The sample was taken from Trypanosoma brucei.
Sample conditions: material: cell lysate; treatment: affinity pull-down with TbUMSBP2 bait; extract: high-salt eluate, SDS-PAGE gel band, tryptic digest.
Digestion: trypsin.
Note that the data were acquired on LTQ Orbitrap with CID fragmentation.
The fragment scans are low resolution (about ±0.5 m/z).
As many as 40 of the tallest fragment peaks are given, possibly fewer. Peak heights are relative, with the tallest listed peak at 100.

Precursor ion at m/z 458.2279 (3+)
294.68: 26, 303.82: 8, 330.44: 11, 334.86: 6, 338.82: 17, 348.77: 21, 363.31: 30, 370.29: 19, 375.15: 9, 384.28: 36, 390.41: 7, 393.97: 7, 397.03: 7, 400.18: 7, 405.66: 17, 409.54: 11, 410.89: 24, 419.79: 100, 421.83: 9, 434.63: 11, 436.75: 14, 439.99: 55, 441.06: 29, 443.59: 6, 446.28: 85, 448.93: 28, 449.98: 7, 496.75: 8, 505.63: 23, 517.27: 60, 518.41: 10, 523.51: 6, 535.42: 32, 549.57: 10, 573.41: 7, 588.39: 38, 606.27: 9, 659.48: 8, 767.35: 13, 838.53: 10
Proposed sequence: N[Deamidated]GHLLC[Carbamidomethyl]AAATSTR [0.65]; something unlisted [0.35]
Measured neutral mass: 1371.662 Da
Matched peaks: y6++ = 303.82, y7-H2O++ = 330.44, b6++ = 348.77, y3 = 363.31, b7++ = 384.28, b9-H2O++ or y4-H2O = 446.28, y10-H2O++ = 523.51, y5 = 535.42, b11++ = 549.57, y6 = 606.27, y7-H2O = 659.48, b7 = 767.35, b8 = 838.53